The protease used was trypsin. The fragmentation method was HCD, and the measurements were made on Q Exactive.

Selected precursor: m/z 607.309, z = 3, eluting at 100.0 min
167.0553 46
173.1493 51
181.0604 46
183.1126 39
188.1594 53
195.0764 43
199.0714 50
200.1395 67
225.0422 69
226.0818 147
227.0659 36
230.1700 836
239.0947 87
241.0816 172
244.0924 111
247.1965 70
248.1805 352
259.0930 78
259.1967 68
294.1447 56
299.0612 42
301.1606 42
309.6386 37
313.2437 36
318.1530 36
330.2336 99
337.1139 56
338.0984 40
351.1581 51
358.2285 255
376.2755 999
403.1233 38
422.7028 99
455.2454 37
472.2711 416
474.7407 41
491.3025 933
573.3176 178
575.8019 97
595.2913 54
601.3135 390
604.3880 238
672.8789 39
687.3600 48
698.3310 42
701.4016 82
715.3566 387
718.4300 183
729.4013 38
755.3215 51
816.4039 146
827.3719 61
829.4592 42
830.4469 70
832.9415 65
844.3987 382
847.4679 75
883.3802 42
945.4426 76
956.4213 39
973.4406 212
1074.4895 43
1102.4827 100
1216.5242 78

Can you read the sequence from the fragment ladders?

Since the precursor at m/z 607.309 has charge 3+, its neutral mass is 1818.905 Da.

y series, read from the C-terminus, starting from water plus a proton (19.018):
y1 376.2755: +357.2577 = K(+229.16)
y2 491.3025: +115.0270 = D
y3 604.3880: +113.0855 = L/I
y4 718.4300: +114.0420 = N
y5 847.4679: +129.0379 = E
Remainder from the last y ion to MH+: 972.44 = an open gap

b ions read from the N-terminal end; the starting point is a proton (1.007):
b1 358.2285: +357.2212 = Q with the terminal +229.16
b2 472.2711: +114.0426 = N
b3 601.3135: +129.0424 = E
b4 715.3566: +114.0431 = N
b5 844.3987: +129.0421 = E
b6 973.4406: +129.0419 = E
b7 1102.4827: +129.0421 = E
b8 1216.5242: +114.0415 = N
Interval from the last b ion to the full peptide (MH+ less H2O): 585.38 = an open gap

(tmt)-QNENEEENLDK(tmt), calculated mass 1818.900 Da, is the peptide that was matched. Note that the steps do not separate L from I.

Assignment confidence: 99%
Interpreted peaks: 226.08 is internal NE-H2O, 230.17 is tag ion, 241.08 is internal EE-H2O, 244.09 is internal NE, 259.09 is internal EE, 330.23 is a1, 358.23 is b1, 376.28 is y1, 455.25 is b2-NH3, 472.27 is b2, 491.30 is y2, 573.32 is a3, 601.31 is b3, 604.39 is y3, 687.36 is a4, 698.33 is b4-NH3, 701.40 is y4-NH3, 715.36 is b4, 718.43 is y4, 816.40 is a5, 827.37 is b5-NH3, 829.46 is y5-H2O, 830.45 is y5-NH3, 844.40 is b5, 847.47 is y5, 945.44 is a6, 956.42 is b6-NH3, 973.44 is b6, 1074.49 is a7, 1102.48 is b7, 1216.52 is b8